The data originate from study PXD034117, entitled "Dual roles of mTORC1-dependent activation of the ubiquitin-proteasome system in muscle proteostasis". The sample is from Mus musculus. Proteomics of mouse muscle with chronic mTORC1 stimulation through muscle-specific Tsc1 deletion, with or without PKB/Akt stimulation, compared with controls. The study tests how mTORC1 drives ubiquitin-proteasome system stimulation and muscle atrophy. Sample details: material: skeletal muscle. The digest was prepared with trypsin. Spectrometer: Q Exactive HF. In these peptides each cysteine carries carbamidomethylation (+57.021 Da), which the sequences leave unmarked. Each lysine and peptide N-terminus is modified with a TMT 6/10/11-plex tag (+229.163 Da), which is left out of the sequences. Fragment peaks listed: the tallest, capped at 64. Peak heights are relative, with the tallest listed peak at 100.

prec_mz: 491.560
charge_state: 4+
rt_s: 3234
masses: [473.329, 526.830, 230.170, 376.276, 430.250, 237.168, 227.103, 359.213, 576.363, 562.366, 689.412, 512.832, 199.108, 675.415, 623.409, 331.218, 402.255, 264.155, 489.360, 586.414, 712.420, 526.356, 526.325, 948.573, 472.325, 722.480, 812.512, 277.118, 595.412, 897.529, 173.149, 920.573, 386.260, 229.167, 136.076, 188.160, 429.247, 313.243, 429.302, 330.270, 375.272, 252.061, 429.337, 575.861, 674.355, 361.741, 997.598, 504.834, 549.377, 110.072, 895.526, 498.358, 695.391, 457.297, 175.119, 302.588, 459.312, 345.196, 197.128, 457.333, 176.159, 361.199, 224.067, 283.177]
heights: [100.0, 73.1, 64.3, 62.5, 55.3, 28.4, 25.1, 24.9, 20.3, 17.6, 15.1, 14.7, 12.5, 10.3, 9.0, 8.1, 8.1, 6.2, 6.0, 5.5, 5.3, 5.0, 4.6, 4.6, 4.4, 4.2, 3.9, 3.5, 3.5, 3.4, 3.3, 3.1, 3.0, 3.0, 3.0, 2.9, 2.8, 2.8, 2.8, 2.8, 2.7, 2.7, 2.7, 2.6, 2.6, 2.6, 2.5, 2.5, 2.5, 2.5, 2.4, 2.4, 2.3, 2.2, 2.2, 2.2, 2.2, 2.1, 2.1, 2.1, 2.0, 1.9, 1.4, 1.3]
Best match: EAPPAKVPEIPK
Probability: 0.99
Could also be: none close
Modifications: only the fixed ones
Elemental formula: C83[13C]12H158N17[15N]3O23
Backbone bonds with an ion: 8 of 11
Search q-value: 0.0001
Species: Mus musculus
Neutral mass: 1962.211 Da
Labelled peaks:
- VP internal, 197.13
- PE-CO internal, 199.11
- PE internal, 227.10
- cleaved tag, 230.17
- y(2)++, 237.17
- a(1), 331.22
- b(1), 359.21
- y(1), 376.28
- a(2), 402.26
- AK internal, 429.30
- KV-CO internal, 429.34
- b(2), 430.25
- KV internal, 457.33
- y(2), 473.33
- PAK internal, 526.36
- b(6)++, 526.83
- b(7)++, 576.36
- y(3), 586.41
- PPAK internal, 623.41
- b(9)++, 689.41
- b(5), 695.39
- PPAKV internal, 722.48
- y(5), 812.51